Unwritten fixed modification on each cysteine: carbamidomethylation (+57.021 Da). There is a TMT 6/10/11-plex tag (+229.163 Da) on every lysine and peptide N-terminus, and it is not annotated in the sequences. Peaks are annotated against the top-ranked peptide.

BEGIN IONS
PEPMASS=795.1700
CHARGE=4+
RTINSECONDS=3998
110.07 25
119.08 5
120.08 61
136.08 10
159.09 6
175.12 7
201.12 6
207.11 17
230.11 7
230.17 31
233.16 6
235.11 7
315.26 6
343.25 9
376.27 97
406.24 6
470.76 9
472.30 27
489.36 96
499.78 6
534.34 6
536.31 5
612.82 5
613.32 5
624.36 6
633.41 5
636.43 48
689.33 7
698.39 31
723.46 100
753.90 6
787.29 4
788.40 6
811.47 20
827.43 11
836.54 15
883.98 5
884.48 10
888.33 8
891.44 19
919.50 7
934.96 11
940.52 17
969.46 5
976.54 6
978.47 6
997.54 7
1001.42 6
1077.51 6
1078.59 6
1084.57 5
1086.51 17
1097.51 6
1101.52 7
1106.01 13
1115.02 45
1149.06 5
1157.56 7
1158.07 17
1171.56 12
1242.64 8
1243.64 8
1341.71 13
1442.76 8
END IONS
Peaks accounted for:
376.27 y1
489.36 y2
636.43 y3
723.46 y4
836.54 y5
827.43 y22^3
343.25 b1
472.30 b2
698.39 b4
811.47 b5
940.52 b6
997.54 b7
1084.57 b8
1242.64 b10
1341.71 b11
1442.76 b12
891.44 b15^2
934.96 b16^2
978.47 b17^2
1086.51 b19^2
1115.02 b20^2
1171.56 b21^2
969.46 b17-18^2
1077.51 b19-18^2
1106.01 b20-18^2
315.26 a1
201.12 internal-VT
207.11 internal-SF-28
235.11 internal-SF
110.07 immonium H
120.08 immonium F
230.17 cleaved tag
1243.64 b10 isotope
Match: IEPELEGSSAVTSHDSSTN(+0.98)GLISFIK - 0.95
Mods: deamidation on N19; Molecular formula: C133[13C]8H227N31[15N]2O49; Theoretical neutral mass: 3176.6494 Da; Error: +0.5 ppm; Bond coverage: 20 of 25; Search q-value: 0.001; Protein's organism: Mus musculus; Order not shown by the fragments: P3-E4, S9-A10, S13-D15, T18-N19

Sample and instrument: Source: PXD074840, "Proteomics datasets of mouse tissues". Sample: Mus musculus. Sample conditions: strain: C57BL/6N; sex: male and female mixed in TMT set. Digestion of the proteins employed trypsin. MS instrument: Orbitrap Exploris 240 | fragmentation: HCD.